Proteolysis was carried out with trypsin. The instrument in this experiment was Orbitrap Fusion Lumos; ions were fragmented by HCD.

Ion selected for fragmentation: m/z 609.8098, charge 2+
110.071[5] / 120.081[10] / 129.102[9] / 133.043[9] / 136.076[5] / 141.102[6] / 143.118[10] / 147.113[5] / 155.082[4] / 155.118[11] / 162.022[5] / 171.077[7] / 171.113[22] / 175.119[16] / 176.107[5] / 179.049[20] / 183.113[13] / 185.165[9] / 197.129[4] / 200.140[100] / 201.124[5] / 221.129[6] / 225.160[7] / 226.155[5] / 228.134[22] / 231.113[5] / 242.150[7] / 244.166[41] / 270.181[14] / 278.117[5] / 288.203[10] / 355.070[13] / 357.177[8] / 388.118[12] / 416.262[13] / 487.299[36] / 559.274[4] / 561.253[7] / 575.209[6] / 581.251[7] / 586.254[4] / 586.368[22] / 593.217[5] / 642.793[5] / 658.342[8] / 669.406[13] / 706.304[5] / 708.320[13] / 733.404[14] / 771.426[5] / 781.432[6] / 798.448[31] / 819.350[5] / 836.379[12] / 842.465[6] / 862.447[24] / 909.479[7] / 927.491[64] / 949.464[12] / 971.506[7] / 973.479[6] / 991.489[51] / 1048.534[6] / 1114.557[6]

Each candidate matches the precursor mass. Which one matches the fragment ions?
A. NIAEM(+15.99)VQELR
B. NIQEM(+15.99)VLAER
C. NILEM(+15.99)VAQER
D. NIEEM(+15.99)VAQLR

D (NIEEM(+15.99)VAQLR).

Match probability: 99%
Peak labels: 175.119 is y1 | 288.203 is y2 | 416.262 is y3 | 487.299 is y4 | 586.368 is y5 | 733.404 is y6 | 862.447 is y7 | 991.489 is y8 | 228.134 is b2 | 357.177 is b3 | 669.406 is y6-CH4SO | 798.448 is y7-CH4SO | 927.491 is y8-CH4SO | 973.479 is y8-H2O | 200.140 is a2